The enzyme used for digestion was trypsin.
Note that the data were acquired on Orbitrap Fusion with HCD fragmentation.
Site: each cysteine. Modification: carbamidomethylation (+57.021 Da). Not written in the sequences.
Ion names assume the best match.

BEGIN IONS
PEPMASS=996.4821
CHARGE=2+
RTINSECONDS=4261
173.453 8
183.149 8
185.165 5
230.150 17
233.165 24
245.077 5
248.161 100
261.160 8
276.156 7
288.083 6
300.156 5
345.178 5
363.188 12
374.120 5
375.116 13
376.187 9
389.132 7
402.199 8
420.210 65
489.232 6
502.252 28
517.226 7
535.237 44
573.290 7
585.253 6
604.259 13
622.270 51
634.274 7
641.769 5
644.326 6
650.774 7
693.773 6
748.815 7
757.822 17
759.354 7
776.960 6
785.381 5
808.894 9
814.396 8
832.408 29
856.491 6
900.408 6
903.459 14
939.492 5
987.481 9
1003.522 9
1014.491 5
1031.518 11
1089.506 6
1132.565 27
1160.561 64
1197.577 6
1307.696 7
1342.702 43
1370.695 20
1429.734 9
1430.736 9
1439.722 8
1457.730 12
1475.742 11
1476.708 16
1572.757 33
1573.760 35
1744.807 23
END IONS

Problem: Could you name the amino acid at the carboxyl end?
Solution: It is lysine (K).

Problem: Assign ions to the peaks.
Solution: 248.161 -> y2, 363.188 -> y3, 420.210 -> y4, 535.237 -> y5, 622.270 -> y6, 832.408 -> y8, 1089.506 -> y11, 808.894 -> y15++, 261.160 -> b2, 376.187 -> b3, 634.274 -> b5, 903.459 -> b7, 1031.518 -> b9, 1160.561 -> b10, 1370.695 -> b12, 1457.730 -> b13, 1572.757 -> b14, 1744.807 -> b16, 230.150 -> y2-H2O, 345.178 -> y3-H2O, 402.199 -> y4-H2O, 517.226 -> y5-H2O, 604.259 -> y6-H2O, 814.396 -> y8-H2O, 1014.491 -> b9-NH3, 1439.722 -> b13-H2O, 233.165 -> a2, 1003.522 -> a9, 1132.565 -> a10, 1342.702 -> a12, 1429.734 -> a13, 987.481 -> p-H2O++, 245.077 -> internal DE, 288.083 -> internal N(+0.98)GD, 374.120 -> internal DEE, 375.116 -> internal SN(+0.98)GD, 389.132 -> internal N(+0.98)GDT, 585.253 -> internal PISN(+0.98)GD, 1430.736 -> a13 isotope, 1573.760 -> b14 isotope

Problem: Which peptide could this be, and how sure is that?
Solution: FLDEEIRGAEPISN(+0.98)GDTK
Probability correct: 0.99
Other candidates: none in contention

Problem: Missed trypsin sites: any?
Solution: Count: 1. Location: after R7.

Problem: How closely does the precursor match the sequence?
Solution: Calculation gives m/z 996.4815, hence an error of +0.6 ppm.

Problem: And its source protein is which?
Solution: MORN repeat protein (HMPREF0397_1313, D5RDM8), residues 285 to 302.